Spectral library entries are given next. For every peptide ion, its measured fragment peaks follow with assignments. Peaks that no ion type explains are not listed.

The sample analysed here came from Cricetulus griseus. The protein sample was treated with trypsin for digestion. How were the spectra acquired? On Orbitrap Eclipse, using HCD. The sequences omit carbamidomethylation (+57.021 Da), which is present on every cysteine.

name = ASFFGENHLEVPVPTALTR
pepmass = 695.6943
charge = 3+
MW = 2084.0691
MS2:
	[159.076,60] (b2)
	[169.133,236] (internal-VP-CO)
	[175.118,112] (y1)
	[197.127,139] (internal-VP)
	[288.133,175] (b3-H2O)
	[329.697,363] (y6 2+)
	[460.288,77] (y4)
	[561.337,97] (y5)
	[658.386,1000] (y6)
	[754.366,130] (b14-NH3 2+)
	[757.448,70] (y7)
	[816.939,138] (y15 2+)
	[854.508,604] (y8)
	[953.573,67] (y9)
	[1082.609,94] (y10)
	[1132.502,174] (b10)
	[1231.571,208] (b11)
Estimated confidence: 99%

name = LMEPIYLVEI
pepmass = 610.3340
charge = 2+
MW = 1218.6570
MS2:
	[132.102,329] (y1)
	[136.075,146] (Y immonium)
	[217.136,250] (a2)
	[243.133,1000] (y2-H2O)
	[245.132,166] (b2)
	[261.144,188] (y2)
	[342.200,54] (y3-H2O)
	[360.214,50] (y3)
	[376.226,52] (internal-YLV)
	[471.227,76] (b4)
	[487.292,292] (internal-PIYL)
	[503.246,52] (internal-EPIY)
	[584.309,99] (b5)
	[586.357,125] (internal-PIYLV)
	[719.382,62] (a6)
	[747.369,352] (b6)
	[860.458,252] (b7)
	[959.527,55] (b8)
Estimated confidence: 99%

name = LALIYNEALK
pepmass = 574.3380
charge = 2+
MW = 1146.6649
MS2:
	[129.102,261] (y1-H2O)
	[130.087,101] (y1-NH3)
	[136.075,248] (Y immonium)
	[147.113,140] (y1)
	[157.133,471] (a2)
	[185.128,553] (b2)
	[298.213,294] (b3)
	[331.233,56] (y3)
	[460.277,72] (y4)
	[478.196,82] (internal-YNEA)
	[737.382,1000] (y6)
	[850.467,543] (y7)
	[963.543,442] (y8)
	[1034.575,244] (y9)
Estimated confidence: 99%